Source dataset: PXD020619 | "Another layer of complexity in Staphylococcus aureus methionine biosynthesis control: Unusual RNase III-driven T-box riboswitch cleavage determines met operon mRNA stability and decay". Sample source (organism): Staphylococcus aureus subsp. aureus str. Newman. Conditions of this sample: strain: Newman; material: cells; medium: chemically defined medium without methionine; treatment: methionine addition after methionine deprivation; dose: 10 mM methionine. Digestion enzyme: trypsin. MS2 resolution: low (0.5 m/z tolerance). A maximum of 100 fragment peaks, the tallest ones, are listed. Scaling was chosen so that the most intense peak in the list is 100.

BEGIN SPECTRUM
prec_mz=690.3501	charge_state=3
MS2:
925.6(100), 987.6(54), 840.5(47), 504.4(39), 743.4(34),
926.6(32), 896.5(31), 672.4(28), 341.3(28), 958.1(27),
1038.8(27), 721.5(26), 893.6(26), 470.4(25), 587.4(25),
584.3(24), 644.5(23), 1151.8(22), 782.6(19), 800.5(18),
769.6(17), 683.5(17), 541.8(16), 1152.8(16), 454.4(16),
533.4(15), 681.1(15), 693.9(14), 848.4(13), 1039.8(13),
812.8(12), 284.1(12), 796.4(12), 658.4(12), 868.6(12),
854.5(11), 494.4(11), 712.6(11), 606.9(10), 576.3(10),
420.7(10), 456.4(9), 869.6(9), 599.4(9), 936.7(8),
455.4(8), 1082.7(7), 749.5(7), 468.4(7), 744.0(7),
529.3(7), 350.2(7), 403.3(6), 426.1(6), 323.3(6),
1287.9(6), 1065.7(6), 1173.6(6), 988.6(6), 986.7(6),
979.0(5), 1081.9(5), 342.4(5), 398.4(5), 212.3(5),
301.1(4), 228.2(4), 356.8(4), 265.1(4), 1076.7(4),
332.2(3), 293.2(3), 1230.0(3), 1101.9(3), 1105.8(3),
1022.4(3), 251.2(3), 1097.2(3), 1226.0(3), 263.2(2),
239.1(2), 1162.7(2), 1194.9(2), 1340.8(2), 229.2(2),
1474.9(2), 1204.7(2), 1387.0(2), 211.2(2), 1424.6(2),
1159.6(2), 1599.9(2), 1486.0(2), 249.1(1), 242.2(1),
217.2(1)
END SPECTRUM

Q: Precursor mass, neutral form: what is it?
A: The expression (m/z − 1.00728) × 3 evaluates to 2068.028 Da.

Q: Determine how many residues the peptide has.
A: Its length is 16 residues.

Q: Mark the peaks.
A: 987.6 b8 | 840.5 b7 | 743.4 b12²⁺ | 896.5 y7 | 958.1 b15²⁺ | 893.6 b14²⁺ | 470.4 y3 | 587.4 b9²⁺ | 584.3 y4 | 644.5 b10²⁺ | 782.6 y6 | 800.5 b13²⁺ | 769.6 b6 | 683.5 y5 | 541.8 y8²⁺ | 693.9 b11²⁺ | 284.1 y2 | 494.4 b8²⁺ | 420.7 b7²⁺ | 1082.7 y8 | 1287.9 b10 | 1173.6 b9 | 988.6 b8 13C | 1599.9 b13

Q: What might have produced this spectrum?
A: R(+10)PDYINAFWNVVNWEK(+8)
ID confidence: near certain

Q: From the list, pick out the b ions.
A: b6, b7, b8, b9, b10, b11, b12, b13, b14 and b15.